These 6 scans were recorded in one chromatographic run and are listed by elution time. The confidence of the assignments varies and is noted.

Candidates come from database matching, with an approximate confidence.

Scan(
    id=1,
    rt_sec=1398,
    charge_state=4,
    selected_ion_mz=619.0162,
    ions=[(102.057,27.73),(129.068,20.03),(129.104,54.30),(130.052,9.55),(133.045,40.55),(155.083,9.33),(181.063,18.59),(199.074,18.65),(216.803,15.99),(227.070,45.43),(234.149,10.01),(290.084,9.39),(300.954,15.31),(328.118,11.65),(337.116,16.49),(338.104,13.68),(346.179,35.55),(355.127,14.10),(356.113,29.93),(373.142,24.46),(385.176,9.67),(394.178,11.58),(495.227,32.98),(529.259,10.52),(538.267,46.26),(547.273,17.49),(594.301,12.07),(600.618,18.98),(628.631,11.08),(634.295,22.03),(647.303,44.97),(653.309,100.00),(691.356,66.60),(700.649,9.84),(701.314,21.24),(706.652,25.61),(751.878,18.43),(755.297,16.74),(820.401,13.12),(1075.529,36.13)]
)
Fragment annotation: y2 +SK (234.149), y3 +C[Carbamidomethyl] (394.178), y4 +T (495.227), y5 +V (594.301), y6 +P (691.356), y6^2 (346.179), y7 +E (820.401), y10 +PGT (1075.529), y10^2 (538.267), y15^2 (751.878), y16^3 +H (547.273), y17^3 +C[Carbamidomethyl] (600.618), y18^3 +T (634.295), y19^3 +G (653.309), y20^3 +C[Carbamidomethyl] (706.652), b2 +ED[Dehydrated] (227.070), b3 +E (356.113), y1-18 (129.104), y10-18^2 (529.259), b3-18 (338.104), a1 (102.057), a2 (199.074), a3 (328.118), internal GA (129.068), internal PG (155.083), internal EC[Carbamidomethyl] (290.084), internal PGTE (385.176), Imm-C(cam) (133.045)
Sequences that fit:
1. ED[Dehydrated]EC[Carbamidomethyl]GTC[Carbamidomethyl]HGNGAKPGTEPVTC[Carbamidomethyl]SK (prob. 45%)
2. E[Dehydrated]DEC[Carbamidomethyl]GTC[Carbamidomethyl]HGNGAKPGTEPVTC[Carbamidomethyl]SK (prob. 20%)
3. EDE[Dehydrated]C[Carbamidomethyl]GTC[Carbamidomethyl]HGNGAKPGTEPVTC[Carbamidomethyl]SK (prob. 20%)
4. EDEC[Carbamidomethyl]GT[Dehydrated]C[Carbamidomethyl]HGNGAKPGTEPVTC[Carbamidomethyl]SK (prob. 5%)
From protein: Chaperone protein DnaJ (dnaJ, A0A2R7ZZS2) | Protein positions: 152-174 | Protein's organism: Carnobacterium divergens

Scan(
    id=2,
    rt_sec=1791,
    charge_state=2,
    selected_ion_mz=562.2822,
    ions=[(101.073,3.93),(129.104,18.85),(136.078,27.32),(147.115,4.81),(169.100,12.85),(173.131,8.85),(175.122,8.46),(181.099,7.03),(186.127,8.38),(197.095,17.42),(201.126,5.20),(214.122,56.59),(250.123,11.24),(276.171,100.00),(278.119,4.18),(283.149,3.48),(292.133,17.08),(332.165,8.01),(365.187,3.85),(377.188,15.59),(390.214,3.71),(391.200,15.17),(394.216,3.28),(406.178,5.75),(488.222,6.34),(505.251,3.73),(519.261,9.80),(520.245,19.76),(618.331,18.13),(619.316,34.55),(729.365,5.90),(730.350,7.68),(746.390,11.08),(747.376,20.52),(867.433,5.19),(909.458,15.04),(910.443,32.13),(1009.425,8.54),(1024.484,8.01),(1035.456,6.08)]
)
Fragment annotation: y1 +R (175.122), y2 +T (276.171), y3 +N[Deamidated] (391.200), y4 +E (520.245), y5 +V (619.316), y6 +Q (747.376), y7 +Y (910.443), y8 +N (1024.484), b2 +VN (214.122), b3 +Y (377.188), b4 +Q (505.251), y6-18 (729.365), y6-17 (730.350), y6-18^2 (365.187), b2-17 (197.095), b4-17 (488.222), a2 (186.127), internal NY-28 (250.123), internal NY (278.119), internal YQ (292.133), internal NYQ (406.178), Imm-Q (101.073), Imm-Y (136.078)
Sequences that fit:
1. VNYQVEN[Deamidated]TR (prob. 99%)
Formula: C47H74N14O18 | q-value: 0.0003

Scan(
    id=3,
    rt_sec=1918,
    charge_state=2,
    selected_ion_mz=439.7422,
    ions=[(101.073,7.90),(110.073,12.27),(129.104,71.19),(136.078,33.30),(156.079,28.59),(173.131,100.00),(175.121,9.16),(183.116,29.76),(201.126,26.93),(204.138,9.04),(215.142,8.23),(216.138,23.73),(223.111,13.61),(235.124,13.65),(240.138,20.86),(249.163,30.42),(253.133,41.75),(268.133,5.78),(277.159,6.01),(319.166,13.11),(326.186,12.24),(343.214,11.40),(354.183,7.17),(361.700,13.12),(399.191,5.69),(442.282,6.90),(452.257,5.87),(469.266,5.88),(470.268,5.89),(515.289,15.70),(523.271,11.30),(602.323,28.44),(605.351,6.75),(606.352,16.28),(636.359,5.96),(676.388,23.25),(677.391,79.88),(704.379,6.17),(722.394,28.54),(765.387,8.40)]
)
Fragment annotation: y2 +GK (204.138), y3 +N[Deamidated] (319.166), y5 +PV (515.289), y6 +S (602.323), y7 +Y (765.387), b2 +IY (277.159), y1-18 (129.104), a2 (249.163), Imm-Y (136.078)
Sequences that fit:
1. IYSPVN[Deamidated]GK (prob. 85%)
Formula: C40H63N9O13 | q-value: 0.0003 | From protein: PTS N-acetylglucosamine transporter subunit IIABC (CKN69_05690, A0A5E9H5C4) | Protein positions: 58-65 | Protein's organism: Carnobacterium divergens

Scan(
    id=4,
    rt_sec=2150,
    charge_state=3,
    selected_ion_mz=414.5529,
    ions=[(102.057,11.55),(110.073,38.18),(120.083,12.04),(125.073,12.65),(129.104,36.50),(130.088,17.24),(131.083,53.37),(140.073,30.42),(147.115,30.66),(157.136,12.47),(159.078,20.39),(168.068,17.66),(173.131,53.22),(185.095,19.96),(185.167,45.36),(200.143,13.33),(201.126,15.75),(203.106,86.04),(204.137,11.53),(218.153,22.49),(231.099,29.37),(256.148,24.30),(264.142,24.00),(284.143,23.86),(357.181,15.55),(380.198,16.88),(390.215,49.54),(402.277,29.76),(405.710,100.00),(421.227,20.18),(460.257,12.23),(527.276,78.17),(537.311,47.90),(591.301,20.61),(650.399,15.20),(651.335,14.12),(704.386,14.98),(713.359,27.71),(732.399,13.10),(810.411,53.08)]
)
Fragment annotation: y1 +K (147.115), y4 +GQQ (460.257), y5 +M (591.301), y6 +I (704.386), y7^2 +H (421.227), b2 +SA (159.078), y1-18 (129.104), y1-17 (130.088), a2 (131.083), internal LEH (380.198), Imm-E (102.057), Imm-H (110.073)
Sequences that fit:
1. SALEHIMGQQK (prob. 95%)
Formula: C52H88N16O17S | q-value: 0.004

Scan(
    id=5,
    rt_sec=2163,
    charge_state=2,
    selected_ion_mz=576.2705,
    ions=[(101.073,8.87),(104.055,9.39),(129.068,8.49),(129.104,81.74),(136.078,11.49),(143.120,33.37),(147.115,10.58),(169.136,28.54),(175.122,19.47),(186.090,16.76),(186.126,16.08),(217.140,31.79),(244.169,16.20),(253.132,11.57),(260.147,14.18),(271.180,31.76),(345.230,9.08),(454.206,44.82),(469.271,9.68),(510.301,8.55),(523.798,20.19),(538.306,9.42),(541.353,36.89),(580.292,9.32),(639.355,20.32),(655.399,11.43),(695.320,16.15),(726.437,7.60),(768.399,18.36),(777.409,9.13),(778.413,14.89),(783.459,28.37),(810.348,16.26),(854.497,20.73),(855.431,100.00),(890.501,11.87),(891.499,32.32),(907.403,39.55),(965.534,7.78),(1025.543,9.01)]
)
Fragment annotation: y1 +R (175.122), y5 (580.292), y6 +D (695.320), y7 +D (810.348), y8 +P (907.403), y8^2 (454.206), a2 (217.140), Imm-M (104.055)
Sequences that fit:
1. IMPDDGNSFR (prob. 99%)
Formula: C48H74N14O17S | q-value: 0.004

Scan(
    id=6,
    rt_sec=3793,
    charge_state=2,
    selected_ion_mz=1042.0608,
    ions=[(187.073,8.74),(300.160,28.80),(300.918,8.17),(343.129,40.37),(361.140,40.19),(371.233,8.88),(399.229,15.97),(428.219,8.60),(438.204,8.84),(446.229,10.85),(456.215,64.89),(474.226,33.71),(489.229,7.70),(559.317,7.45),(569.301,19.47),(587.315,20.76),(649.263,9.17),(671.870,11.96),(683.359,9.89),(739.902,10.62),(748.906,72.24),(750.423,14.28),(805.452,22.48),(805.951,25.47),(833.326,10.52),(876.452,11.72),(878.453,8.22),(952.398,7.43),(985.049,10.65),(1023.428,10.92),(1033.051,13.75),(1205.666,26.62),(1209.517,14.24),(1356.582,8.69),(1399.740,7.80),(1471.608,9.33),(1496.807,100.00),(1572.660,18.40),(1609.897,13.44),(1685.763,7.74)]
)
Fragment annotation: y6 (750.423), y11 (1205.666), y12^2 +H (671.870), y13 +G (1399.740), y14 +P (1496.807), y14^2 (748.906), y15 +L (1609.897), y15^2 (805.452), b4 (361.140), b5 +I (474.226), b6 +L (587.315), b9 +PGH (878.453), b17^2 (876.452), y14-18^2 (739.902), b4-18 (343.129), b5-18 (456.215), b6-18 (569.301), a5 (446.229), a6 (559.317), prec-18^2 (1033.051), internal GILD (399.229), y15^2 isotope (805.951)
Sequences that fit:
1. DSGTILPGHGGILDRFDSLL (prob. 90%)
Formula: C92H147N25O30 | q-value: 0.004

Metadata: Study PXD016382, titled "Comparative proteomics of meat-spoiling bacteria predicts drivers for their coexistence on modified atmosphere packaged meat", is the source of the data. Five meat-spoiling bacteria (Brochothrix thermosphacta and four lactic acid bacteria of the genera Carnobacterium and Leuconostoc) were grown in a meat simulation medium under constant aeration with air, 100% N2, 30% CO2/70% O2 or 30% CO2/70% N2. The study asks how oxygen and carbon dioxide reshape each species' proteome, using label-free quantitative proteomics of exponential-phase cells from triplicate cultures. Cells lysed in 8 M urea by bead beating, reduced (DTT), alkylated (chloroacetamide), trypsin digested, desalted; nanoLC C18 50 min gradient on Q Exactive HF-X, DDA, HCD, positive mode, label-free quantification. Conditions of this sample: material: bacterial cells; medium: meat simulation medium; time: exponential growth phase. Digest: trypsin. Fragmentation: HCD; instrument: Q Exactive HF-X.